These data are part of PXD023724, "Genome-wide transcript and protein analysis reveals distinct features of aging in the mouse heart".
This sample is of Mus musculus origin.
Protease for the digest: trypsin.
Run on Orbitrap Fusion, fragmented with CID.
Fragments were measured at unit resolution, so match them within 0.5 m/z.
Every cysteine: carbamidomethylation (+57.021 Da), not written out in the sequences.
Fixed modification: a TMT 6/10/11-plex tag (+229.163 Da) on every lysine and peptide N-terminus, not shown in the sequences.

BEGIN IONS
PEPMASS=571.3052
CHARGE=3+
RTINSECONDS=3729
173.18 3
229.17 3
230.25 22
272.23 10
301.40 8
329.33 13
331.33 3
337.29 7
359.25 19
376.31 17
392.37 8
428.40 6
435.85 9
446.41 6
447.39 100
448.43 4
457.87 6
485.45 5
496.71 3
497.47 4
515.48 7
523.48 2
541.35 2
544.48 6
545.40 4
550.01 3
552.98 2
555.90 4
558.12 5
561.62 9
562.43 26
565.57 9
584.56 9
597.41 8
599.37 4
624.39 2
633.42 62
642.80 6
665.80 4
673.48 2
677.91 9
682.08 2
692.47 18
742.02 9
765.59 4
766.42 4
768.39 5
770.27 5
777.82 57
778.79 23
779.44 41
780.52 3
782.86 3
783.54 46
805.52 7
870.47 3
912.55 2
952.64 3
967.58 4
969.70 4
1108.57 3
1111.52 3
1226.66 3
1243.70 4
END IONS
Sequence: VVSPWNSEDAK + a sodium ion in place of a proton (+21.982 Da) (site open) - good, 90%
Source protein: Pyruvate dehydrogenase E1 component subunit beta, mitochondrial (Pdhb, Q9D051); Species: Mus musculus; Neutral mass: 1710.894 Da
Fragment annotation:
* 301.40 = a1
* 329.33 = b1
* 359.25 = y1-NH3
* 376.31 = y1
* 428.40 = b2
* 447.39 = y2
* 448.43 = y2 iso1
* 457.87 = y6 2+
* 497.47 = b3-H2O
* 515.48 = b3
* 555.90 = b8-H2O 2+
* 584.56 = y3 or a4
* 599.37 = y8 2+
* 624.39 = b9-H2O 2+
* 633.42 = b9 2+
* 642.80 = y9 2+
* 692.47 = y10 2+
* 912.55 = b6